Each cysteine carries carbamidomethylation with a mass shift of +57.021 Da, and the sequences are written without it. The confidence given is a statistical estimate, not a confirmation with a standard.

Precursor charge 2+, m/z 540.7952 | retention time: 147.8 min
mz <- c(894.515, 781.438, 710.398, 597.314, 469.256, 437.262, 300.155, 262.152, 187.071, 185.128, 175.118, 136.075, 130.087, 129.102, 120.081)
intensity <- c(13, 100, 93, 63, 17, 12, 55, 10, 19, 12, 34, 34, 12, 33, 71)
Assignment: ADLALQFFR, confident
PTMs: none | Elemental formula: C51H77N13O13 | Theoretical neutral mass: 1079.5764 Da | Bond coverage: 6 of 8 | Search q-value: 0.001 | Order taken from the database: A1-D2
Ion assignments:
m/z 175.118: y1
m/z 469.256: y3
m/z 597.314: y4
m/z 710.398: y5
m/z 781.438: y6
m/z 894.515: y7
m/z 187.071: b2
m/z 300.155: b3
m/z 185.128: LA internal
m/z 120.081: immonium F

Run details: Protein digestion was performed with trypsin. The mass spectrometer used for acquisition was Q Exactive.